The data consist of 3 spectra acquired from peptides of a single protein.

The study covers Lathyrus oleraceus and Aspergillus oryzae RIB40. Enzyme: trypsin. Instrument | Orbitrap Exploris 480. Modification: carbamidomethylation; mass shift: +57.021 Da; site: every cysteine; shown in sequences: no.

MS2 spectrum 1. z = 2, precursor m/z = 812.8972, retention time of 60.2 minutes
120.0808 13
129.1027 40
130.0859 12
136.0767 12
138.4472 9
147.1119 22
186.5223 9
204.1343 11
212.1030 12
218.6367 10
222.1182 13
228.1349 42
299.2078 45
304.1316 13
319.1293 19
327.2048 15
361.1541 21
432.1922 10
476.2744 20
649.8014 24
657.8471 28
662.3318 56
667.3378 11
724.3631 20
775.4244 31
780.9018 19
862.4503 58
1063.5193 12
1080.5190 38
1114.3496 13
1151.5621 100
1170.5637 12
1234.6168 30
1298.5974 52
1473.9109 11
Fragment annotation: y(1) +K (147.1119) | y(4) +DTL (476.2744) | y(6) +GE (662.3318) | y(7) +L (775.4244) | y(8) +S (862.4503) | y(9) +W(diox) (1080.5190) | y(10) +A (1151.5621) | y(11) +M(ox) (1298.5974) | y(11)^2 (649.8014) | b(3) +LGG (228.1349) | b(4) +V (327.2048) | y(1)-18 (129.1027) | y(1)-17 (130.0859) | a(4) (299.2078) | precursor-64^2 (780.9018) | internal GVM(ox) (304.1316) | internal GGVM(ox) (361.1541)
Putative peptide: LGGVM(ox)AW(diox)SLGEDTLK 90%

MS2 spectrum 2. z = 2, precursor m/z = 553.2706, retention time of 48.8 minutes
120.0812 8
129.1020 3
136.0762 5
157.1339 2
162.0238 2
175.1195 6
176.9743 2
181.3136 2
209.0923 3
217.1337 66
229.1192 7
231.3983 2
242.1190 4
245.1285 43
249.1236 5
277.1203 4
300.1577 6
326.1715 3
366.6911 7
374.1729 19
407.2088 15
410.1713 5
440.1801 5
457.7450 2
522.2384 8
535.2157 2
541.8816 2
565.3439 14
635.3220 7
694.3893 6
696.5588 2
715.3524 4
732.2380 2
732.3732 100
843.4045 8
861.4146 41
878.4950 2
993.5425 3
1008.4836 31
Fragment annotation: y(1) +R (175.1195) | y(3) +TM (407.2088) | y(4) +D (522.2384) | y(5) +I (635.3220) | y(6) +P (732.3732) | y(6)^2 (366.6911) | y(7) +E (861.4146) | y(8) +F (1008.4836) | b(2) +PF (245.1285) | b(3) +E (374.1729) | y(6)-17 (715.3524) | y(7)-18 (843.4045) | a(2) (217.1337) | internal ID (229.1192) | internal FE-28 (249.1236) | internal FE (277.1203) | internal PID (326.1715) | Imm-F (120.0812)
Putative peptide: PFEPIDTMR 99%

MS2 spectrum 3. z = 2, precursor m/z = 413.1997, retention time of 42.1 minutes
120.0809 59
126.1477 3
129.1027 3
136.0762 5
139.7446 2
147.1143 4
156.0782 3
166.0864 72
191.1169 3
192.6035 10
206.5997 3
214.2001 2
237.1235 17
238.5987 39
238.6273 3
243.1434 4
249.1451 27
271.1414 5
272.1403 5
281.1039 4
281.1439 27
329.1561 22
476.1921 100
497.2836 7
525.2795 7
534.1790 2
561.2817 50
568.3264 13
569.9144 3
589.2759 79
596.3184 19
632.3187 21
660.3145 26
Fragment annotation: y(1) +F (166.0864) | y(2) +A (237.1235) | b(3) +RGD (329.1561) | b(4) +M(ox) (476.1921) | b(4)^2 (238.5987) | b(5) +I (589.2759) | b(6) +A (660.3145) | b(5)-64 (525.2795) | b(6)-64 (596.3184) | a(5) (561.2817) | a(6) (632.3187) | Imm-F (120.0809)
Putative peptide: RGDM(ox)IAF 95%

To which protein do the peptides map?
chitinase (AO090020000207, Q2U4T9, Aspergillus oryzae).

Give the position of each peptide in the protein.
PFEPIDTMR (66-74), RGDMIAF (179-185), LGGVMAWSLGEDTLK (402-416).

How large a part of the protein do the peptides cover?
31 of 431 residues, which is 7%.